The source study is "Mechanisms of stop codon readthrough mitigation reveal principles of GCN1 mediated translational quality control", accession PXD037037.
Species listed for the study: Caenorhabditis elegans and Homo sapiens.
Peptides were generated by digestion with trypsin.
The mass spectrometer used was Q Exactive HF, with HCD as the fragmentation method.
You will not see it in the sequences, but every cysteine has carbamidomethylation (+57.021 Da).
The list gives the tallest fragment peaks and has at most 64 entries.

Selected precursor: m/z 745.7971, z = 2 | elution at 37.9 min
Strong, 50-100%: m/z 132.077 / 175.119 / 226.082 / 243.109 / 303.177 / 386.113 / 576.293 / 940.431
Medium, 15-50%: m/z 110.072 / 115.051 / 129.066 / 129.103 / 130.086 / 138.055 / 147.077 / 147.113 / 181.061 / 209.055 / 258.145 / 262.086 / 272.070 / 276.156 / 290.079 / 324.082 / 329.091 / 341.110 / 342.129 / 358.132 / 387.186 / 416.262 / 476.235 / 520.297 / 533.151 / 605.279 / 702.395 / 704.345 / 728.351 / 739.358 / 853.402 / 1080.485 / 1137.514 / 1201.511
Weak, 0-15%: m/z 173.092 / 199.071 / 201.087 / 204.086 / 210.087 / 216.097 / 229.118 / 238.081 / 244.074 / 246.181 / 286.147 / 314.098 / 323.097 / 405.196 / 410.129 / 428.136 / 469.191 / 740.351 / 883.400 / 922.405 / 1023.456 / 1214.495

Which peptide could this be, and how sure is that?
* ECGGM(+15.99)SNYCIQR 0.99

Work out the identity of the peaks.
* 940.431 = y(7)
* 386.113 = b(4)-H2O
* 175.119 = y(1)
* 303.177 = y(2)
* 576.293 = y(4)
* 1137.514 = y(10)-CH4SO
* 329.091 = b(3)-H2O
* 739.358 = y(5)
* 416.262 = y(3)
* 853.402 = y(6)
* 272.070 = b(2)-H2O
* 533.151 = b(5)-H2O
* 1080.485 = y(9)-CH4SO
* 290.079 = b(2)
* 262.086 = a(2)
* 1201.511 = y(10)

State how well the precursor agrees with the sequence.
The error is +3.2 ppm relative to the theoretical m/z of 745.7947.